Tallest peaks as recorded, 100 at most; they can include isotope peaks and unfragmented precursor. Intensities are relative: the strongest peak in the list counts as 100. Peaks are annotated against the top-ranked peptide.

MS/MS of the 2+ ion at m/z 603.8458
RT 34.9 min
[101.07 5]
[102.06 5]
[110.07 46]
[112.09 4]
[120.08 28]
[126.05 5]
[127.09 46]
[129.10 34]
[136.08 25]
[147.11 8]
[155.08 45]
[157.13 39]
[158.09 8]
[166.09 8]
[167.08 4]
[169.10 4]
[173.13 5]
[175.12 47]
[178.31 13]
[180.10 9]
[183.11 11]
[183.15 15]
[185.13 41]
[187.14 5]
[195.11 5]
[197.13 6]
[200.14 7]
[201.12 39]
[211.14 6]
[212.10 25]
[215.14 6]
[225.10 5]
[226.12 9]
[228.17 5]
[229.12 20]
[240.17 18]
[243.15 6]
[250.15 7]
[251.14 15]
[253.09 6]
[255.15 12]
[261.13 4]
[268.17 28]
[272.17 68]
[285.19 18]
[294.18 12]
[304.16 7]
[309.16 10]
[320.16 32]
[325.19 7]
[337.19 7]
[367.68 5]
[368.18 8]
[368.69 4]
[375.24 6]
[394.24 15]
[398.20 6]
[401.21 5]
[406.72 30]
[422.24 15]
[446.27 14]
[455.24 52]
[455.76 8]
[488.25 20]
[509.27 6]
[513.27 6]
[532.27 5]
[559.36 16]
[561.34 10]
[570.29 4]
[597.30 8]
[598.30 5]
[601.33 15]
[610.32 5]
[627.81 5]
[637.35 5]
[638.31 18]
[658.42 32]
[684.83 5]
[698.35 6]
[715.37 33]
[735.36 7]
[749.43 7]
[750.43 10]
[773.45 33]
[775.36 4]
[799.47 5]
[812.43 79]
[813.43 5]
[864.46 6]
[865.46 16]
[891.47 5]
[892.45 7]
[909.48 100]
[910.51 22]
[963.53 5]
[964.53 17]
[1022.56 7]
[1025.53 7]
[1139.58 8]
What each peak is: [(175.12, "y1+"), (272.17, "y2+"), (401.21, "y3+"), (488.25, "y4+"), (601.33, "y5+"), (715.37, "y6+"), (812.43, "y7+"), (406.72, "y7++"), (909.48, "y8+"), (455.24, "y8++"), (1022.56, "y9+"), (185.13, "b2+"), (158.09, "y1-NH3+"), (255.15, "y2-NH3+"), (698.35, "y6-NH3+"), (398.20, "y7-NH3++"), (891.47, "y8-H2O+"), (892.45, "y8-NH3+"), (157.13, "a2+"), (309.16, "internal PPN"), (325.19, "internal PNI"), (422.24, "internal LPPN"), (509.27, "internal PPNIS"), (638.31, "internal PPNISE"), (102.06, "imm E"), (112.09, "imm R-NH3"), (813.43, "y7+ 13C")]
Proposed sequence: ALLPPNISEPR, 99%
Theoretical neutral mass: 1205.6768 Da | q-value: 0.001 | Protein: carbonyl reductase (NADPH) (O3P69_012113, A0AAW0TEV2) | Observed mass: 1205.677 Da | Order taken from the database: A1-L2

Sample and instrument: Organism(s): Scylla paramamosain. The enzyme used for digestion was trypsin. Mass spectrometer Orbitrap Fusion Lumos, fragmentation HCD.